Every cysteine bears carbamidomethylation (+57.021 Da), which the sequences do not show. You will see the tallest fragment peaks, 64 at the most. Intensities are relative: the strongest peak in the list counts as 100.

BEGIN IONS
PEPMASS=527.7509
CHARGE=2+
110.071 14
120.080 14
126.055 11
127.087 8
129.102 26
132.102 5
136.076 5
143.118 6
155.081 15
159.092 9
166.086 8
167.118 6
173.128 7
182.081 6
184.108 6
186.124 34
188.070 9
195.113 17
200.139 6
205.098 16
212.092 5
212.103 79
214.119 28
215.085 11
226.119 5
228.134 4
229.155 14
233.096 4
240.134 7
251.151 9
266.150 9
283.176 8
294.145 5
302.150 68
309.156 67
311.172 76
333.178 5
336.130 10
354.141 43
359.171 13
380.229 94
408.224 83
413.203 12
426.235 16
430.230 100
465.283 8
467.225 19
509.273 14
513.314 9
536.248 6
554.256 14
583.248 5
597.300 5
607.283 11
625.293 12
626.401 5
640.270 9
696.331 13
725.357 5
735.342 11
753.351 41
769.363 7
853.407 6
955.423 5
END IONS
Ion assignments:
* 110.071 = imm(H)
* 159.092 = imm(W)
* 205.098 = y1
* 226.119 = internal-AGP
* 302.150 = y2
* 336.130 = b3-H2O
* 354.141 = b3
* 359.171 = y3
* 467.225 = b4
* 536.248 = b5-H2O
* 554.256 = b5
* 597.300 = a6
* 607.283 = b6-H2O
* 625.293 = b6
* 696.331 = b7
* 725.357 = a8
* 735.342 = b8-H2O
* 753.351 = b8
What it could be: {"TDHISAAGPW": "very strong"}
Formula: C47H67N13O15 | Theoretical neutral mass: 1053.4880 Da | Precursor error: -0.7 ppm | Share of listed intensity explained: 26% | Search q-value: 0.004 | Protein match: Probable aconitate hydratase, mitochondrial (aco-2, P34455) | Neutral mass: 1053.487 Da | Peptide ends: one end was not made by the enzyme

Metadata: Sample source (organism): Caenorhabditis elegans. Sample conditions: strain: syp-4::ha(ie29); gfp::cosa-1(meIs8); genotype: HA-tagged SYP-4, GFP-tagged COSA-1; material: meiotic nuclei from germline; time: young adult (48 hours after L1); medium: peptone-enriched nematode growth medium with E. coli OP50; treatment: bait: anti-HA antibody (SYP-4::HA); extract: anti-HA immunoprecipitation, in-gel digestion. Protease used: chymotrypsin.